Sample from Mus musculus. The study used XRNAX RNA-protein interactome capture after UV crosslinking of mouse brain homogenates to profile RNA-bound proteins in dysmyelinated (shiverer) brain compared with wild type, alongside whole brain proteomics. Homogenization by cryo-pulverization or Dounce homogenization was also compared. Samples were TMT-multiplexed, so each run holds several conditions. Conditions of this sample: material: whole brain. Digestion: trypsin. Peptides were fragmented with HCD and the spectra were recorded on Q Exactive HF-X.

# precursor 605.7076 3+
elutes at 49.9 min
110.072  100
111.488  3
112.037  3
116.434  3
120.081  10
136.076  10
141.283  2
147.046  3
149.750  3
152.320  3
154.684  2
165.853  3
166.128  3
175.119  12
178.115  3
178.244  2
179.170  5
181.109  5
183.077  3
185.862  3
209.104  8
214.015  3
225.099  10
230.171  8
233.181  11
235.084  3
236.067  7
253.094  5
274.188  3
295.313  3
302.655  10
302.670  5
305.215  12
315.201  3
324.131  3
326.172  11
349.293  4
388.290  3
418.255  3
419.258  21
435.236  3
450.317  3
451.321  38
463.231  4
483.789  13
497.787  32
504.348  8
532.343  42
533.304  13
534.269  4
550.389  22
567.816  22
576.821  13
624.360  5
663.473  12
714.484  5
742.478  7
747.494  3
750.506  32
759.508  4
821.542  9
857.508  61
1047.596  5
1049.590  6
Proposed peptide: [TMTpro]-NLPLDHASLVK[TMTpro] 0.99
Modified residues: a TMTpro tag on the N-terminus and a TMTpro tag on K11 | Calculated mass: 1814.0911 Da | Matched intensity: 75% | Bonds covered: 9 of 10 | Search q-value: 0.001 | Order not fixed by the main ion series: P3-L4
Marked peaks: 451.321 is y1 | 550.389 is y2 | 663.473 is y3 | 750.506 is y4 | 821.542 is y5 | 419.258 is b1 | 532.343 is b2 | 742.478 is b4 | 857.508 is b5 | 497.787 is b6^2 | 533.304 is b7^2 | 576.821 is b8^2 | 1047.596 is b7-H2O | 567.816 is b8-H2O^2 | 624.360 is b9-H2O^2 | 504.348 is a2 | 714.484 is a4 | 181.109 is internal HA-CO | 209.104 is internal HA | 225.099 is internal DH-CO | 253.094 is internal DH | 324.131 is internal DHA | 326.172 is internal PLD | 463.231 is internal PLDH | 534.269 is internal PLDHA | 110.072 is imm(H) | 305.215 is tag ion